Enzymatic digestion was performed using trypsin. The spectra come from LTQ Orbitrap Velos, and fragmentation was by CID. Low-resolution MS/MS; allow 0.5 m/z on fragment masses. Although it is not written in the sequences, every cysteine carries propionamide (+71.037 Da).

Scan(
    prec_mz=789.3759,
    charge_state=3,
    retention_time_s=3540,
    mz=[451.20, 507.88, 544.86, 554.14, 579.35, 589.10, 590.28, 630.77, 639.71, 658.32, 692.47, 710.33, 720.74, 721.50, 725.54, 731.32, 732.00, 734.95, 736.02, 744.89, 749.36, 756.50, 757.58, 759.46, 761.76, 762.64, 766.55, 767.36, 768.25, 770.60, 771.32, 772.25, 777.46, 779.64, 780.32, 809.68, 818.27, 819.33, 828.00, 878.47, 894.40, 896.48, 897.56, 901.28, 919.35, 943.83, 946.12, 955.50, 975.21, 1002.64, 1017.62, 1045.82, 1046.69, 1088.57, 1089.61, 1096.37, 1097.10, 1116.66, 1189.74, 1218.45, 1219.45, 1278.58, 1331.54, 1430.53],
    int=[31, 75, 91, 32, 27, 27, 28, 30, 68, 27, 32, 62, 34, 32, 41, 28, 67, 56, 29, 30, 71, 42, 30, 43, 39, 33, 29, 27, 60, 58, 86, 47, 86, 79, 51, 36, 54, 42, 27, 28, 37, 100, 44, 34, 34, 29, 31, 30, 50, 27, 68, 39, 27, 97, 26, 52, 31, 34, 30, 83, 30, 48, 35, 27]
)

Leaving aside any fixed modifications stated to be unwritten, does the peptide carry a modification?
Yes. Mods: oxidation on M9 and oxidation on M19.

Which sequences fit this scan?
HGQSIDTSM(ox)GFTPLEGLVM(ox)GTR (99%)

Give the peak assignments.
1088.57 (y10), 771.32 (y14++), 749.36 (y7), 1017.62 (b19++), 639.71 (b12++), 1096.37 (b21++), 1278.58 (b12), 1045.82 (b20++), 894.40 (b17++), 809.68 (b15++), 692.47 (y6), 744.89 (b14++), 1189.74 (y11), 943.83 (b18++), 731.32 (y7-H2O), 878.47 (y8), 589.10 (b11++), 579.35 (y5), 1089.61 (y10 13C)

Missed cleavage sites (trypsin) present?
There are none.

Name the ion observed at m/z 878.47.
m/z: 878.47 | Ion: y8 | Description: the last 8 residues (EGLVMGTR), charge 1+